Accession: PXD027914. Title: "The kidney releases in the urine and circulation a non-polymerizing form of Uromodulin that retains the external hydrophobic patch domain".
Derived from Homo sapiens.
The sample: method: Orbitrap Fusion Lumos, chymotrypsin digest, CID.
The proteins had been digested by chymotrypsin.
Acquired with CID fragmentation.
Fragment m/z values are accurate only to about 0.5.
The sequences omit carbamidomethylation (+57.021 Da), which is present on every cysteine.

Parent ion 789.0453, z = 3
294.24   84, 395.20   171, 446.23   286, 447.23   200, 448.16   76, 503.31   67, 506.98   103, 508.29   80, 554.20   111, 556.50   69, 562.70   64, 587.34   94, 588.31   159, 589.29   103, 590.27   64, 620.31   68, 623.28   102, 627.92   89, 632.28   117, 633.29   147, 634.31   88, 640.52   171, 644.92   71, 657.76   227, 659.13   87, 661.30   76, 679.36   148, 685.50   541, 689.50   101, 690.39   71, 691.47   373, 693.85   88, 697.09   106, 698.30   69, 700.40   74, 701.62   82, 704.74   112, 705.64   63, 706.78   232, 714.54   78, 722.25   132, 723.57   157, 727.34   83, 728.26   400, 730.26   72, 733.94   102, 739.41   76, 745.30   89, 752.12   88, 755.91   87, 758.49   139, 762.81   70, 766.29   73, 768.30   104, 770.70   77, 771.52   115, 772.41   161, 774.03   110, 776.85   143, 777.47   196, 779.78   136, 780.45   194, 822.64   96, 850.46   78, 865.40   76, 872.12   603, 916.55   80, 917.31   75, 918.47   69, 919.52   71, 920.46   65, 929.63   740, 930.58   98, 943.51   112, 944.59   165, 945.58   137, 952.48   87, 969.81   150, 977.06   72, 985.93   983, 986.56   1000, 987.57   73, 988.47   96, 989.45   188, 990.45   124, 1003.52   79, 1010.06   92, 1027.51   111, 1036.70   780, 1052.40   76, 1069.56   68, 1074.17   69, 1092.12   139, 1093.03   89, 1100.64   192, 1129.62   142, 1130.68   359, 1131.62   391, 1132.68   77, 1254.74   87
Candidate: HDTSLPDVSATDFEKVDLTQF, probability 99%
Elemental formula: C104H157N25O38
Calculated mass: 2364.1121 Da
Matched intensity: 34%
Cleavages seen: 13 of 20
Species: Homo sapiens
Measured neutral mass: 2364.114 Da
Order taken from the database: H1-L5, P6-D7, A10-T11, D12-F13
Interpreted peaks:
ion	m/z
y2	294.24
y3	395.20
b10-18(2+)	503.31
y4	508.29
b5	554.20
b11(2+)	562.70
y5	623.28
b6-18	633.29
b19(3+)	691.47
b13(2+)	693.85
y6	722.25
b14(2+)	758.49
b7	766.29
b15(2+)	822.64
y7	850.46
b8	865.40
b16(2+)	872.12
b17(2+)	929.63
b9	952.48
b18-18(2+)	977.06
b18(2+)	985.93
b19(2+)	1036.70
b20(2+)	1100.64